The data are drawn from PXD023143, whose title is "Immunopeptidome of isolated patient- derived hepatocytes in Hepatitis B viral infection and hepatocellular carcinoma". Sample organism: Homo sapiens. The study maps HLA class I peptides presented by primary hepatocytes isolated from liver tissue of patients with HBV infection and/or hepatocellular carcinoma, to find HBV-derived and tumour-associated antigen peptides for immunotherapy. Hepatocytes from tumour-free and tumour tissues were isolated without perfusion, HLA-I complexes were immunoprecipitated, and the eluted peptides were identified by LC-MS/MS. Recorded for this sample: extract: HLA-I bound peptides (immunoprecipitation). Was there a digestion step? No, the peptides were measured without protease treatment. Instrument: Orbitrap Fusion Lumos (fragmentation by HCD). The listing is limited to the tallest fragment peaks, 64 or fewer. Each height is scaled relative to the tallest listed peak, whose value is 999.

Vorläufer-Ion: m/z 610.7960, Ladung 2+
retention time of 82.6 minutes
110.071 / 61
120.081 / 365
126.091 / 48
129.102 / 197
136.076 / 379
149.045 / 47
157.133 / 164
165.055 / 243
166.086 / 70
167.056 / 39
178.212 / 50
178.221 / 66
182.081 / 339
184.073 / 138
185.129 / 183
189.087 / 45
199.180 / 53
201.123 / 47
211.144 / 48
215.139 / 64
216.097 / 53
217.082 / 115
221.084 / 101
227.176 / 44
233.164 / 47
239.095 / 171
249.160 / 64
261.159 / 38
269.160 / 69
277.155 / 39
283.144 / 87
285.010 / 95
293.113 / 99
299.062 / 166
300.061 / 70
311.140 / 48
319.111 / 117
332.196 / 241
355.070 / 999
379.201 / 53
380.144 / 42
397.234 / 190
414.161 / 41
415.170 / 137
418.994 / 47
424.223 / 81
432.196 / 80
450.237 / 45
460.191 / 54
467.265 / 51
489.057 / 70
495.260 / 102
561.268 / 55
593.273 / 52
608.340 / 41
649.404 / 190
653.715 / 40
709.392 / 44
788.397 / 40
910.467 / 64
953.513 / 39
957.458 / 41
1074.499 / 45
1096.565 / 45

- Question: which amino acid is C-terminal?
  Tyrosine [Y].

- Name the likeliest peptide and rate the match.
  ALFYLTNSEY 99%

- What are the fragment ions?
  immonium F: 120.081
immonium Y: 136.076
a(2): 157.133
y(1): 182.081
b(2): 185.129
y(2)-18: 293.113
b(3): 332.196
y(3)-18: 380.144
internal LFY: 424.223
a(4): 467.265
b(4): 495.260
b(5): 608.340
b(6): 709.392
b(8): 910.467

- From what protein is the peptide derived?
  Protein zer-1 homolog (ZER1, Q7Z7L7), residues 417 to 426.

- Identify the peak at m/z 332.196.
  m/z 332.196: b(3), the first 3 residues (ALF), charge 1+.